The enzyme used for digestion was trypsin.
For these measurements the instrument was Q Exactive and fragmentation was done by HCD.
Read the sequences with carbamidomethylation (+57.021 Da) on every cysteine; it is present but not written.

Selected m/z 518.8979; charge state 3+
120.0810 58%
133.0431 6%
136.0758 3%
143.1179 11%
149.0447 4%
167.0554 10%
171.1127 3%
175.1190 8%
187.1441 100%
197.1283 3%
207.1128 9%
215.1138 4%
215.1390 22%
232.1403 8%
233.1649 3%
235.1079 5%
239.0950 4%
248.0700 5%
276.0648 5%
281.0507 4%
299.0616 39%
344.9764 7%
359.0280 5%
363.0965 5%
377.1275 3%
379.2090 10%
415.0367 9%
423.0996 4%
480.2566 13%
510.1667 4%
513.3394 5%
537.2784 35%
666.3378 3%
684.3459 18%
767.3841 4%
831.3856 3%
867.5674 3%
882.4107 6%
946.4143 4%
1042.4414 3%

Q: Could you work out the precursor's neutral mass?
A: It is 1553.672 Da, since (m/z − 1.00728) × 3 gives that value.

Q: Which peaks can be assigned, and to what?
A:
y1 175.1190
y2 232.1403
y3 379.2090
y4 480.2566
y5 537.2784
y6 684.3459
y7 831.3856
y8 946.4143
b2 215.1390
y2-NH3 215.1138
y6-H2O 666.3378
y7-CH4SO 767.3841
y8-CH4SO 882.4107
y9-CH4SO 1042.4414
b2-H2O 197.1283
a2 187.1441
int(FS-CO) 207.1128
int(FS) 235.1079
int(SC) 248.0700
int(CD) 276.0648
int(SCD) 363.0965
int(CDM(+15.99)) 423.0996
int(FSCD) 510.1667
imm. F 120.0810
imm. C(cam) 133.0431

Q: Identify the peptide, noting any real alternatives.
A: TLFSCDM(+15.99)FGTFGR
Assignment confidence: 99%

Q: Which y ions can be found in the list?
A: y1, y2, y3, y4, y5, y6, y7 and y8.

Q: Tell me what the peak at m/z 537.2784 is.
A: mz=537.2784; ion=y5; description=the last 5 residues (GTFGR), charge 1+